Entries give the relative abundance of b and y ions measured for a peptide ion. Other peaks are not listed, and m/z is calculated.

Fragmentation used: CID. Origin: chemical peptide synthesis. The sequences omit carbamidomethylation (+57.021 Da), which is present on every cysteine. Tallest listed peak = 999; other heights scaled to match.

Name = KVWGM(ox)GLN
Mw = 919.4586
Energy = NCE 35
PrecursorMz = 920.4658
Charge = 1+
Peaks
303.166=3 (y3)
414.250=83 (b3)
450.202=22 (y4)
471.271=48 (b4)
507.223=100 (y5)
618.307=91 (b5)
675.328=95 (b6)
693.302=475 (y6)
788.412=999 (b7)
792.371=198 (y7)
$$$$

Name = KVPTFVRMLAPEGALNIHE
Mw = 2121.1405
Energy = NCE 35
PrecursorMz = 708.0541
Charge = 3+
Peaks
228.171=17 (b2)
285.119=22 (y2)
287.173=2 (b5++)
313.169=6 (y5++)
325.223=7 (b3)
377.198=7 (y7++)
398.203=10 (y3)
426.271=8 (b4)
480.278=12 (b8++)
490.246=88 (y9++)
512.246=16 (y4)
525.764=17 (y10++)
536.820=11 (b9++)
572.339=30 (b10++)
573.340=29 (b5)
582.306=21 (y11++)
620.865=128 (b11++)
625.330=59 (y5)
647.827=48 (y12++)
672.408=43 (b6)
685.387=47 (b12++)
696.367=46 (y6)
725.877=15 (y13++)
749.416=37 (b14++)
753.389=80 (y7)
775.411=22 (y14++)
828.509=17 (b7)
848.946=38 (y15++)
862.979=25 (b16++)
882.432=18 (y8)
899.469=33 (y16++)
919.521=80 (b17++)
947.996=999 (y17++)
959.549=12 (b8)
979.484=77 (y9)
988.051=269 (b18++)
997.530=162 (y18++)
1050.521=32 (y10)
1072.634=16 (b9)
1143.671=21 (b10)
1163.605=1 (y11)
1240.724=1 (b11)
1294.646=1 (y12)
1369.766=1 (b12)
1426.787=1 (b13)
1450.747=1 (y13)
1497.825=2 (b14)
1610.909=8 (b15)
1696.884=1 (y15)
$$$$

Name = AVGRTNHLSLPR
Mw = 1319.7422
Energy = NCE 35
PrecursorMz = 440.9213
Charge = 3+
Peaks
171.113=25 (b2)
175.119=12 (y1)
193.132=1 (y3++)
228.134=2 (b3)
243.145=6 (b5++)
272.172=33 (y2)
293.190=39 (y5++)
361.719=61 (y6++)
368.696=465 (b7++)
384.235=32 (b4)
385.256=74 (y3)
418.741=26 (y7++)
425.238=521 (b8++)
468.754=92 (b9++)
469.264=92 (y8++)
472.288=999 (y4)
485.283=4 (b5)
525.296=14 (b10++)
547.315=11 (y9++)
575.826=630 (y10++)
585.372=300 (y5)
599.326=59 (b6)
625.360=40 (y11++)
722.431=5 (y6)
736.385=151 (b7)
836.474=1 (y7)
937.521=1 (y8)
1049.585=1 (b10)
$$$$